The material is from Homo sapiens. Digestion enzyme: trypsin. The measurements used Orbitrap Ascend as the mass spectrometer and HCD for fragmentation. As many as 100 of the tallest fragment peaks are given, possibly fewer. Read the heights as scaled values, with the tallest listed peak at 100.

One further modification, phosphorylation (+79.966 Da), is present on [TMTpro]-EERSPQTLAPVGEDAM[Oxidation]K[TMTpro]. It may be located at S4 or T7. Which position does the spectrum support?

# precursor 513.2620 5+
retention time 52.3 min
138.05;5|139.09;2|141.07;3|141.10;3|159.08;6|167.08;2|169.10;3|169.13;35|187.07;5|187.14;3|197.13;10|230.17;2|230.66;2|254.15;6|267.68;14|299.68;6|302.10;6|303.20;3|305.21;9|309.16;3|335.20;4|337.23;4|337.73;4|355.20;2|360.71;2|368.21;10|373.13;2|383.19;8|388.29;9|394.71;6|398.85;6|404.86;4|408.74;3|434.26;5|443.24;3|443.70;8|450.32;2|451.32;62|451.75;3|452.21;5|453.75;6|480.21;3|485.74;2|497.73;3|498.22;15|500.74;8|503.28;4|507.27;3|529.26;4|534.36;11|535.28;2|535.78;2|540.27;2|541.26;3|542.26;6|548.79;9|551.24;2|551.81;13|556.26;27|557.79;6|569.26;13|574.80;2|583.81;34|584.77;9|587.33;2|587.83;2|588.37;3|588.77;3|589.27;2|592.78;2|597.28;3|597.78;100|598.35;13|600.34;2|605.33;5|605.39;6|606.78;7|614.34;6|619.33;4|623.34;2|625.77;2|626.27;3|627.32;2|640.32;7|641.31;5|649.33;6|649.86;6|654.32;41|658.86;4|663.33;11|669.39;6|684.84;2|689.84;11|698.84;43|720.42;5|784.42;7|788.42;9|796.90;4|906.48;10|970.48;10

The modification resides on S4; written in full, [TMTpro]-EERS[Phospho]PQTLAPVGEDAM[Oxidation]K[TMTpro]. Checked against b4^2 at 443.70 and b6^2 at 556.26: S4 fits, no fit for T7.

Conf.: 0.99
Ion assignments: {"internal-AP-28": 141.10, "internal-GE-28": 159.08, "internal-AP": 169.10, "internal-PV-28": 169.13, "internal-GE": 187.07, "internal-PV": 197.13, "internal-PVG": 254.15, "y2-64^2": 267.68, "y2^2": 299.68, "internal-GED": 302.10, "y3-64^2": 303.20, "tag ion": 305.21, "y3^2": 335.20, "internal-GEDA": 373.13, "internal-PVGE": 383.19, "b4-98^2": 394.71, "b1": 434.26, "b5-98^2": 443.24, "b4^2": 443.70, "y1": 451.32, "y6-64^2": 453.75, "y6^2": 485.74, "internal-PVGED": 498.22, "y7-64^2": 503.28, "b6-98^2": 507.27, "y2-64": 534.36, "y7^2": 535.28, "y7^2 13C": 535.78, "y8-64^2": 551.81, "b6^2": 556.26, "b7-98^2": 557.79, "internal-PVGEDA": 569.26, "y8-18^2": 574.80, "y8^2": 583.81, "y9-64^2": 587.33, "y9-64^2 13C": 587.83, "b7-18^2": 597.78, "y2": 598.35, "y3-64": 605.39, "b7^2": 606.78, "b8-98^2": 614.34, "y9^2": 619.33, "b9-98^2": 649.86, "b8-18^2": 654.32, "b8^2": 663.33, "y3": 669.39, "b9-18^2": 689.84, "b9^2": 698.84, "y4-64": 720.42, "y4": 784.42, "b4-98": 788.42, "b11^2": 796.90, "y6-64": 906.48, "y6": 970.48}